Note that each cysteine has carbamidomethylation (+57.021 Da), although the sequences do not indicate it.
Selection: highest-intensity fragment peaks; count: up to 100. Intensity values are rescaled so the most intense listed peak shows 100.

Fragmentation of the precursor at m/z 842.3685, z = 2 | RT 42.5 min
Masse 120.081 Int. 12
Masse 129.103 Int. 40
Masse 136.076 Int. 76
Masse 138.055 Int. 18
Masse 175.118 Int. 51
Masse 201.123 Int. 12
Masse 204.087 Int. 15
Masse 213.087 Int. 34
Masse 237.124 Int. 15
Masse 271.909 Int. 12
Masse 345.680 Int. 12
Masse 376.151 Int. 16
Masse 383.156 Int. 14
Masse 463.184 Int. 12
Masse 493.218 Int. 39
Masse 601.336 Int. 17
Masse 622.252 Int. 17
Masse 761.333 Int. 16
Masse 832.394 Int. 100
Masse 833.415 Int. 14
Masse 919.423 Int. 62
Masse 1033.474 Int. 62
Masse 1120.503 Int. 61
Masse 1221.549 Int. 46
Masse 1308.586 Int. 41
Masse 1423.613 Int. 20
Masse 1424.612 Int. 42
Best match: YPDSTSNSPLECASR
Assignment confidence: 99%
Chemical formula: C68H106N20O28S
Calculated monoisotopic mass: 1682.7206 Da
Error: +1.1 ppm
Measured neutral mass: 1682.722 Da
Ions assigned:
175.12	y1
493.22	y4
622.25	y5
832.39	y7
919.42	y8
1033.47	y9
1120.50	y10
1221.55	y11
1308.59	y12
1423.61	y13
376.15	b3
463.18	b4
213.09	int. PD
136.08	Imm-Y

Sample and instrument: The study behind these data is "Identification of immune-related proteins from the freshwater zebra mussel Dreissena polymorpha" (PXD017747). The sample was obtained from Dreissena polymorpha. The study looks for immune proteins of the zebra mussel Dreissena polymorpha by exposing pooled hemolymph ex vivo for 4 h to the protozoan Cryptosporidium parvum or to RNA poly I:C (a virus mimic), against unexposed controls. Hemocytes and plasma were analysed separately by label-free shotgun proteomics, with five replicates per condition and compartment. Digestion: trypsin. Measurements were performed with Q Exactive HF as the instrument.